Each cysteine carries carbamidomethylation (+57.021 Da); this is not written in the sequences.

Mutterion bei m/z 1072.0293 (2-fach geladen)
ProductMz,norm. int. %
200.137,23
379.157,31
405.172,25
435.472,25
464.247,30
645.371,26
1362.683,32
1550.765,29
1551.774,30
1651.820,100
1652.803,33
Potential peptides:
- YTNITSTSTASELEVGGSGLR [good]
Monoisotopic mass: 2142.0441 Da; Precursor error: -0.0 ppm; Share of listed intensity explained: 65%; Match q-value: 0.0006; Source protein: RNA helicase (CHLRE_06g306850v5, A0A2K3DRJ8); Location: 202-222; Protein's organism: Chlamydomonas reinhardtii
Fragment ions: {"645.371": "y7", "1362.683": "y14", "1550.765": "y16", "1651.820": "y17", "379.157": "b3", "1551.774": "y16+i"}

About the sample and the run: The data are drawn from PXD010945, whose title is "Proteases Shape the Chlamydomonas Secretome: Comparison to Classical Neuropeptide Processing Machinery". The sample material stems from Chlamydomonas reinhardtii. Recorded for this sample: material: soluble secretome of mating gametes; extract: SDS-PAGE gel slice, tryptic digest. The sample was digested using trypsin. The mass spectrometer was Orbitrap Fusion.